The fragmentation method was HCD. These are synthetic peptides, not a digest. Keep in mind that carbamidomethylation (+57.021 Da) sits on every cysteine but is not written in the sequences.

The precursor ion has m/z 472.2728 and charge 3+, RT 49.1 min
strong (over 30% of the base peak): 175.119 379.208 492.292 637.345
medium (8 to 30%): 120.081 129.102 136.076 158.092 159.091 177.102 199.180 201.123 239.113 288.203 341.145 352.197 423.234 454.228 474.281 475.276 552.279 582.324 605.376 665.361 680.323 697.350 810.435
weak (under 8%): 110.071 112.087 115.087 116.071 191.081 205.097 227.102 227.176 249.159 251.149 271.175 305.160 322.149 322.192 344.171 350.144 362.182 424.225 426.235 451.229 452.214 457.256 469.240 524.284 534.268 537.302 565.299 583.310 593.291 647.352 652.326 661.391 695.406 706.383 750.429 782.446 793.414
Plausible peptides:
#1 DIKPENLLLGFR (confidence 0.99)
Modifications: none; Molecular formula: C65H107N17O18; Theoretical neutral mass: 1413.7980 Da; Error: -1.0 ppm; Share of listed intensity explained: 56%; Measured neutral mass: 1413.797 Da; Order not shown by the fragments: D1-E5, G10-F11
Fragment ions: Imm-R-NH3 112.087; Imm-F 120.081; y1-NH3 158.092; y1 175.119; internal GF-CO 177.102; internal LL-CO 199.180; a2 201.123; internal GF 205.097; internal PE 227.102; internal LL 227.176; y2-NH3 305.160; internal PEN 341.145; y3-NH3 362.182; y3 379.208; internal PENL 454.228; internal KPEN 469.240; y4-H2O 474.281; y4 492.292; b5-H2O 565.299; b5 583.310; y5 605.376; b6-NH3 680.323; b6 697.350; b7-NH3 793.414; b7 810.435